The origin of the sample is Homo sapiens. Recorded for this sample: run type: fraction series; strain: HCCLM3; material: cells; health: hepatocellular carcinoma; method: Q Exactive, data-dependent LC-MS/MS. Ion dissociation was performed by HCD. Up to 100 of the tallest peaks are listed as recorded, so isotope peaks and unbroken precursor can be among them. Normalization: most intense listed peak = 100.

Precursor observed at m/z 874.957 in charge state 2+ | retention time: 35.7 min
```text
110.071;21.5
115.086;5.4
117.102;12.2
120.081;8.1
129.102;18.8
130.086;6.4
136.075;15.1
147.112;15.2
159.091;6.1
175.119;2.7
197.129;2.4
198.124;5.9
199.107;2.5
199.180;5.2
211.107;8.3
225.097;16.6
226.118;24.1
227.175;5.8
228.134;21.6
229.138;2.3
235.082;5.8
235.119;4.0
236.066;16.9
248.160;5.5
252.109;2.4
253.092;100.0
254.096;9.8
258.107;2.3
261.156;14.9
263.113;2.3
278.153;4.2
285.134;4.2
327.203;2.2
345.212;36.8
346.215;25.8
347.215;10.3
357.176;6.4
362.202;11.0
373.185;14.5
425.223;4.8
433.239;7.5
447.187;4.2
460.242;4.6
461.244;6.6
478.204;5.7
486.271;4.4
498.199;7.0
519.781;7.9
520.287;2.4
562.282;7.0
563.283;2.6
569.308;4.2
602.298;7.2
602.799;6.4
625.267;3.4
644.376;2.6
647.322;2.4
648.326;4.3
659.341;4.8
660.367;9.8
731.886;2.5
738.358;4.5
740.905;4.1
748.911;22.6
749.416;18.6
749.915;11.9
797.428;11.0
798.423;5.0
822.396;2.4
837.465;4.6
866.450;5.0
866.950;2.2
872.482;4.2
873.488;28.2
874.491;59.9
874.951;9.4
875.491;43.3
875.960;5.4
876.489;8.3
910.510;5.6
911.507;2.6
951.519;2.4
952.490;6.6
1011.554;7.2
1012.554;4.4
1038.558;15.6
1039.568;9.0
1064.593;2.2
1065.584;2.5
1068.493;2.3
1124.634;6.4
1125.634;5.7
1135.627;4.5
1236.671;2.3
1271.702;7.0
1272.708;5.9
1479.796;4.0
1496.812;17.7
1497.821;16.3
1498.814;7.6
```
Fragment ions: 147.112: y1+ +K; 261.156: y2+ +N; 362.202: y3+ +T; 433.239: y4+ +A; 660.367: y6+ +NL; 797.428: y7+ +H; 910.510: y8+ +L; 1011.554: y9+ +T; 1124.634: y10+ +L; 1271.702: y11+ +F; 1496.812: y13+ +PQ; 748.911: y13++; 253.092: b2+ +DH; 478.204: b4+ +PQ; 625.267: b5+ +F; 738.358: b6+ +L; 952.490: b8+ +TL; 602.298: b10++ +HN; 129.102: y1-H2O+; 130.086: y1-NH3+; 1479.796: y13-NH3+; 235.082: b2-H2O+; 225.097: a2+; 866.450: precursor-NH3++; 874.951: precursor++; 198.124: int(PQ-CO); 226.118: int(PQ); 228.134: int(NL); 235.119: int(HP); 252.109: int(HN); 373.185: int(PQF); 486.271: int(PQFL); 110.071: imm(H); 120.081: imm(F); 229.138: int(NL) iso1; 254.096: b2+ iso1; 602.799: b10++ iso1; 749.416: y13++ iso1; 749.915: y13++ iso2; 866.950: precursor-NH3++ iso1; 911.507: y8+ iso1; 1012.554: y9+ iso1; 1125.634: y10+ iso1; 1272.708: y11+ iso1; 1497.821: y13+ iso1; 1498.814: y13+ iso2
ID: DHPQFLTLHNLATNK
Posterior probability: 0.99
Mods: none; Molecular formula: C78H121N23O23; Cleavages seen: 12 of 14; From protein: FAST kinase domain-containing protein 1, mitochondrial (FASTKD1, Q53R41); Observed mass: 1747.899 Da; Stretches of unproven order: D1-H2, P3-Q4